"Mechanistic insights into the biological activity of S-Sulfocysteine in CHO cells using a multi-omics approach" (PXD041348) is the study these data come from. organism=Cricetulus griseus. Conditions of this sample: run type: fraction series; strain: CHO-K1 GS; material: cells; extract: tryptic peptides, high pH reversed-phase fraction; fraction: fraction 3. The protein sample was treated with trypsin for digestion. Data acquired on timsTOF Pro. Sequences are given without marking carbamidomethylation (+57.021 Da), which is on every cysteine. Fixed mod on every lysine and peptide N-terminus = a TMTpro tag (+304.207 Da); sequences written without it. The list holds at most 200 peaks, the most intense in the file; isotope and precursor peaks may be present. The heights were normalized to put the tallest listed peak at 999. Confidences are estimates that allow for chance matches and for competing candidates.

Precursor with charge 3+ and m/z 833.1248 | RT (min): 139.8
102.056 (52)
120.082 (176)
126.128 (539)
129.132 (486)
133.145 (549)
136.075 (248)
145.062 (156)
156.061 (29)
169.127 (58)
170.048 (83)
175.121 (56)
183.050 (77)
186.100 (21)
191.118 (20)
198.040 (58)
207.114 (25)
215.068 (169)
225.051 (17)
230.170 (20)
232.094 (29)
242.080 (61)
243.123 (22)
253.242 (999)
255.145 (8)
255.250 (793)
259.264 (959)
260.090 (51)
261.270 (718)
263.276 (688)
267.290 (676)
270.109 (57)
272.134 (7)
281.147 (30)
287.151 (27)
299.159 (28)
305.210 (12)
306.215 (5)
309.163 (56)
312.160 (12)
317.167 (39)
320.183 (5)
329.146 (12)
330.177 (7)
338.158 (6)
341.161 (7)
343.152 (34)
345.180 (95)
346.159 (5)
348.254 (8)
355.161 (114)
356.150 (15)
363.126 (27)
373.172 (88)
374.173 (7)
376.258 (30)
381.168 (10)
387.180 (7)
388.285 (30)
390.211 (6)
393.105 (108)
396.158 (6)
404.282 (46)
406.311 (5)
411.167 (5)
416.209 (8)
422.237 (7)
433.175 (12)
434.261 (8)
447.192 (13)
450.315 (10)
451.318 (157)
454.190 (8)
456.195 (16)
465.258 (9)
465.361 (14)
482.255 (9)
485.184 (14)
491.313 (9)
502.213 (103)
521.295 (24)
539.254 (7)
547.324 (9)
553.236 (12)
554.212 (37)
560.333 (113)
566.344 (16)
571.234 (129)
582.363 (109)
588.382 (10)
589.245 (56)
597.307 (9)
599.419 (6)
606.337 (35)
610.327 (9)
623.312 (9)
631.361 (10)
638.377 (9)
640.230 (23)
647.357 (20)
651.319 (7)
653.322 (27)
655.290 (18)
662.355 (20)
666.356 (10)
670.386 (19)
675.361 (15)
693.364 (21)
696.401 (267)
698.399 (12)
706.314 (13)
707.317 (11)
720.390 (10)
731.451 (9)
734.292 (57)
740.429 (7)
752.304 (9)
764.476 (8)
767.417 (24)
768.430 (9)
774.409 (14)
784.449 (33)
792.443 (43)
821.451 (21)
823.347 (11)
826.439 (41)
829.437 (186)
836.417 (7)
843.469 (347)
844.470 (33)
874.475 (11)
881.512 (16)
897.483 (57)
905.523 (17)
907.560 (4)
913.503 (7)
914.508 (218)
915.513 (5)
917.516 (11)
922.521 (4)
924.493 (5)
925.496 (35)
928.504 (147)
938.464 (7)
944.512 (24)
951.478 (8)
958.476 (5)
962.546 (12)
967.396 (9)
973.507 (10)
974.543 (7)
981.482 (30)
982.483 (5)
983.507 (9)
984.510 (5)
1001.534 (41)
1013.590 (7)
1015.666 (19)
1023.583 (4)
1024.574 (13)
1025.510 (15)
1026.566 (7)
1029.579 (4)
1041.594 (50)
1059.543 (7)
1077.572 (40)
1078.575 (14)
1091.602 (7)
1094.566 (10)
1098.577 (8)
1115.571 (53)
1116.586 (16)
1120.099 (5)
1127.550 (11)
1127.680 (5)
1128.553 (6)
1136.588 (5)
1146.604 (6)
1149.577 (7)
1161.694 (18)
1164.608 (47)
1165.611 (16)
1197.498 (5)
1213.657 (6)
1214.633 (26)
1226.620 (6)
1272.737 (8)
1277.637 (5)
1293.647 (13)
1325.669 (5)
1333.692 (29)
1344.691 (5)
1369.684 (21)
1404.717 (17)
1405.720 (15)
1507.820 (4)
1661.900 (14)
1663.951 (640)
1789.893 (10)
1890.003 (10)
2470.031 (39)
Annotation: {"175.121": "y1 +R", "390.211": "y3 +TN", "647.357": "y6 +SGL", "843.469": "y8 +PV", "422.237": "y8(2+)", "944.512": "y9 +T", "1001.534": "y10 +G", "1115.571": "y11 +N", "1214.633": "y12 +V", "376.258": "b1 +A", "560.333": "b3 +PS", "829.437": "b6 +PGD", "928.504": "b7 +V", "1041.594": "b8 +L", "272.134": "y2-17", "826.439": "y8-17", "983.507": "y10-18", "1325.669": "y13-18", "720.390": "y14-17(2+)", "696.401": "b5-18", "1023.583": "b8-18", "348.254": "a1", "1013.590": "a8", "102.056": "Imm-E", "126.128": "reporter", "129.132": "reporter", "133.145": "reporter", "844.470": "y8 M+1", "984.510": "y10-18 M+1"}
Top hit: APSPGDVLLEVNGTPVSGLTNR [90%]
Molecular formula: C102[13C]7H182N28[15N]2O36; Share of listed intensity explained: 24%; Backbone bonds with an ion: 13 of 21; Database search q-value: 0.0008; Organism: Cricetulus griseus; Measured neutral mass: 2496.353 Da; Order taken from the database: P2-S3, P4-D6, L9-E10, P15-V16, S17-L19, T20-N21
Probably mixed in: EATSVLGENQALCTITSFPR, charge 3, m/z 833.43; its peaks: b3 606.337, b5 792.443, y7 821.451, b6 905.523, b7 962.546, y8 981.482, y9 1094.566, b10 1333.692